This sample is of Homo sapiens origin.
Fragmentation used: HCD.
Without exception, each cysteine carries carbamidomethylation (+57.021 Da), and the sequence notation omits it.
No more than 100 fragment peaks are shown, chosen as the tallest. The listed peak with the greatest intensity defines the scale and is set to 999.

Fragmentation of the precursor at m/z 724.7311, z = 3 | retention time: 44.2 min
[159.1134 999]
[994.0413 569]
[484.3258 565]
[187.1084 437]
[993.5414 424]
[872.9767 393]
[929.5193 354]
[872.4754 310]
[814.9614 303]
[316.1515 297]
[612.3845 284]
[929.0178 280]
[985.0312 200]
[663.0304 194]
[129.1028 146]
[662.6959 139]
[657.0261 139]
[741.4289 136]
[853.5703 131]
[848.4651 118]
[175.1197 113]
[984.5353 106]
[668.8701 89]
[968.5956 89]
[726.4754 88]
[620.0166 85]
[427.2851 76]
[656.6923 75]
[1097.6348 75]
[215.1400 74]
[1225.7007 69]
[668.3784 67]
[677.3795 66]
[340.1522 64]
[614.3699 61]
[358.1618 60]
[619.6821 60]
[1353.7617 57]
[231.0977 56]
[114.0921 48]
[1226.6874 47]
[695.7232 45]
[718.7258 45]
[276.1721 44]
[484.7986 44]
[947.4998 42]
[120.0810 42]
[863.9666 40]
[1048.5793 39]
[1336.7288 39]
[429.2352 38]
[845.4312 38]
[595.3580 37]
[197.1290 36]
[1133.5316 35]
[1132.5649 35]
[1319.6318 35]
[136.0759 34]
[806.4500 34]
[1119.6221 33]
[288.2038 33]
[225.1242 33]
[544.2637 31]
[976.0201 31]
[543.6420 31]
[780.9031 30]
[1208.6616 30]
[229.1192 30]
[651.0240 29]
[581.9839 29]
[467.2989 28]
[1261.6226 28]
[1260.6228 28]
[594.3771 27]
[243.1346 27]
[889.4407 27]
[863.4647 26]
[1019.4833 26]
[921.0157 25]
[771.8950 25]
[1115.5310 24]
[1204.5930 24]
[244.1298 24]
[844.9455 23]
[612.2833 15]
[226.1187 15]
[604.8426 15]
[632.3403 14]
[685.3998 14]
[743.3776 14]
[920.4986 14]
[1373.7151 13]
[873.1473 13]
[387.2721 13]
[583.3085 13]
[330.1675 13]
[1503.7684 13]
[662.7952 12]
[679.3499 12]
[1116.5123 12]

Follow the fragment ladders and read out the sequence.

Charge 3+ and m/z 724.7311 put the neutral mass of the precursor at 2171.171 Da.

Start at 19.018 (water plus a proton) and follow the y series from the C-terminus:
y1 175.1197: +156.1019 = R
y2 288.2038: +113.0841 = L/I
y3 387.2721: +99.0683 = V
y4 484.3258: +97.0537 = P
y5 612.3845: +128.0587 = Q
y7 853.5703: +241.1858 = a gap that could be K + L/I
y8 968.5956: +115.0253 = D
y9 1097.6348: +129.0392 = E
y10 1225.7007: +128.0659 = Q
y11 1353.7617: +128.0610 = Q
Subtracting the last y ion from MH+: 818.42 = an unresolved gap

b series, N-terminal end first, starting from the mass of a proton (1.007):
b2 187.1084: +186.1011 = a gap that could be S + V
b3 316.1515: +129.0431 = E
b4 429.2352: +113.0837 = L/I
b5 544.2637: +115.0285 = D
b? 1204.5930: +660.3293 = an unresolved gap

b 544.2637 plus y 1353.7617 differs from the neutral mass plus two protons by 275.16 = a gap that could be F + K

What the steps support is [186.1011 Da]ELD[275.16 Da]QQED[241.1858 Da]QPVLR; they leave the rest open. Read L as L or I.

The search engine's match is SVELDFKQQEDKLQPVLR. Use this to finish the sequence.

SV accounts for the 186.1011 gap (calc. 186.100).
FK accounts for the 275.16 gap (calc. 275.163).
KL accounts for the 241.1858 gap (calc. 241.179).
Its calculated mass is 2171.159 Da, and the precursor gives 2171.171.

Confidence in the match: secure
Interpreted peaks: 120.0810: F immonium | 159.1134: a2 | 175.1197: y1 | 187.1084: b2 | 197.1290: int PV | 215.1400: int EL-CO | 225.1242: int EL-H2O | 226.1187: int QP | 229.1192: int VE | 243.1346: int EL | 244.1298: int DK | 276.1721: int FK | 288.2038: y2 | 316.1515: b3 | 340.1522: int ELD-H2O | 358.1618: int ELD | 387.2721: y3 | 427.2851: y7^2+ | 429.2352: b4 | 467.2989: y4-NH3 | 484.3258: y4 | 484.7986: y8^2+ | 544.2637: b5 | 595.3580: y5-NH3 | 604.8426: y10-NH3^2+ | 612.3845: y5 | 619.6821: y15^3+ | 620.0166: y15^3+ isotope | 662.6959: y16^3+ | 663.0304: y16^3+ isotope | 668.3784: y11-H2O^2+ | 668.8701: y11-NH3^2+ | 677.3795: y11^2+ | 695.7232: y17^3+ | 718.7258: precursor-H2O^3+ | 741.4289: y12^2+ | 771.8950: b13-H2O^2+ | 780.9031: b13^2+ | 806.4500: y13-NH3^2+ | 814.9614: y13^2+ | 853.5703: y7 | 863.4647: y14-H2O^2+ | 863.9666: y14-NH3^2+ | 872.4754: y14^2+ | 872.9767: y14^2+ isotope | 920.4986: y15-NH3^2+ | 929.0178: y15^2+ | 929.5193: y15^2+ isotope | 968.5956: y8 | 984.5353: y16-H2O^2+ | 985.0312: y16-NH3^2+ | 993.5414: y16^2+ | 994.0413: y16^2+ isotope | 1097.6348: y9 | 1204.5930: b10 | 1208.6616: y10-NH3 | 1225.7007: y10 | 1336.7288: y11-NH3 | 1353.7617: y11
Another precursor seems to contribute: TEVATVYAPALSAR, 2+, precursor 724.89. Ions: 231.0977: b2 | 330.1675: b3 | 685.3998: y7 | 848.4651: y8 | 1048.5793: y10 | 1119.6221: y11